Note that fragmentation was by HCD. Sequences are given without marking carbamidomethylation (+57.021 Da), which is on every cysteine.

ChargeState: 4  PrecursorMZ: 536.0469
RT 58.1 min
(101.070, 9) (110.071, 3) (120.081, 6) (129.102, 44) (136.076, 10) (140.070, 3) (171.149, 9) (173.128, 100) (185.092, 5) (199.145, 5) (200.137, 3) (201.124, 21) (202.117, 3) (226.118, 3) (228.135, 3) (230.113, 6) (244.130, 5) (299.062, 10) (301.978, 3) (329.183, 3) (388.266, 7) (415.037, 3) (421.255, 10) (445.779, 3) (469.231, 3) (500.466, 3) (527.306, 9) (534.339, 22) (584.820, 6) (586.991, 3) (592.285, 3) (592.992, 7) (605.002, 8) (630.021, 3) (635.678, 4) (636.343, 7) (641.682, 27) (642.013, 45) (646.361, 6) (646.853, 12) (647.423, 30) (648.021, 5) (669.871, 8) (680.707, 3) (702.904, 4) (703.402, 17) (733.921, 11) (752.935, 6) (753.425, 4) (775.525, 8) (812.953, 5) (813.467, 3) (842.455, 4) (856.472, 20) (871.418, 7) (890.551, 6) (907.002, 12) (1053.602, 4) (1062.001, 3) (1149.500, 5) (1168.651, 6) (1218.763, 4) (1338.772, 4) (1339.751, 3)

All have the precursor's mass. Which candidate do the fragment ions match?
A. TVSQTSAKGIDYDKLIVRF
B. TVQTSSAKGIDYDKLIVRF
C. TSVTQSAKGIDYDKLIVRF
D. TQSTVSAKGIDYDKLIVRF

The answer is B.

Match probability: 99%
Peak assignments: 101.070 -> imm Q, 120.081 -> imm F, 136.076 -> imm Y, 173.128 -> a(2)+, 201.124 -> b(2)+, 202.117 -> internal QT-CO, 228.135 -> internal VQ, 230.113 -> internal QT, 244.130 -> internal DK, 329.183 -> b(3)+, 388.266 -> y(6)++, 421.255 -> y(3)+, 445.779 -> y(7)++, 527.306 -> y(8)++, 534.339 -> y(4)+, 584.820 -> y(9)++, 605.002 -> y(16)+++, 647.423 -> y(5)+, 669.871 -> y(11)++, 680.707 -> y(18)+++, 733.921 -> y(12)++, 775.525 -> y(6)+, 812.953 -> y(14)++, 856.472 -> y(15)++, 890.551 -> y(7)+, 907.002 -> y(16)++, 1053.602 -> y(8)+, 1168.651 -> y(9)+